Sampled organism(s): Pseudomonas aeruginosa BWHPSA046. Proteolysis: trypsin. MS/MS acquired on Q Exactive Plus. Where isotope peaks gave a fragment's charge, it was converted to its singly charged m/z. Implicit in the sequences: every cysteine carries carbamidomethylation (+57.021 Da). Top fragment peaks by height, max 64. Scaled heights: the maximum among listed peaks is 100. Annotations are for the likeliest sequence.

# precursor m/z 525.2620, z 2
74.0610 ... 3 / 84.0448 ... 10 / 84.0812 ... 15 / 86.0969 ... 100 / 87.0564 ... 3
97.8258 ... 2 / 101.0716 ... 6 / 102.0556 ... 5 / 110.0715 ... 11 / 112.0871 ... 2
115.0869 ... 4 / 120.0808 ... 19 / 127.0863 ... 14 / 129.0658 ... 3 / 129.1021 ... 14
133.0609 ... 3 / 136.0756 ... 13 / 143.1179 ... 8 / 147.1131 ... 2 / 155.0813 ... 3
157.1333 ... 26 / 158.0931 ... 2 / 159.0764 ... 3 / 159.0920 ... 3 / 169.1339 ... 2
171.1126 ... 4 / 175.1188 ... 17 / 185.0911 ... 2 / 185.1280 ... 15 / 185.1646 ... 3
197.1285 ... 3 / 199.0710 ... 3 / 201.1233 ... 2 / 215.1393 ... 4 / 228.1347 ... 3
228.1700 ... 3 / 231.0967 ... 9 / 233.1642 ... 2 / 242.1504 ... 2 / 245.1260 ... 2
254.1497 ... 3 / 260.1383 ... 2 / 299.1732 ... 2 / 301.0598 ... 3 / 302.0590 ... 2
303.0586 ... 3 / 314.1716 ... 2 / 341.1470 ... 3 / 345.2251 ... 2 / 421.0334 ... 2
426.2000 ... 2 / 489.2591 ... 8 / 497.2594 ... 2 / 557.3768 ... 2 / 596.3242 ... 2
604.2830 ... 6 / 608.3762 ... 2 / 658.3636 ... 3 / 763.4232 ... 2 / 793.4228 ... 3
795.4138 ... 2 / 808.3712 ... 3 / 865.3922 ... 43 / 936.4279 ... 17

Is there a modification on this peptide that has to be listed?
No modifications to list.

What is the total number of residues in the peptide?
The peptide is 9 residues long.

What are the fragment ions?
  175.1188 y1 +R
  489.2591 y3 +WQ
  604.2830 y4 +D
  808.3712 y6 +GF
  865.3922 y7 +G
  936.4279 y8 +A
  185.1280 b2 +LA
  242.1504 b3 +G
  299.1732 b4 +G
  158.0931 y1-NH3
  157.1333 a2
  129.0658 int. AG
  84.0448 immonium Q-NH3
  86.0969 immonium L/I
  101.0716 immonium Q
  112.0871 immonium R-NH3
  120.0808 immonium F
  159.0920 immonium W

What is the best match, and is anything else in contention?
LAGGFDWQR - 99%

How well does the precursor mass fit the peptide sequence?
Theoretical m/z 525.2618; mass error +0.4 ppm.

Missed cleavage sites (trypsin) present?
It has none.

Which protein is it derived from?
Toxin protein Tse5 (tse5, Q9I0F4), residues 809 to 817.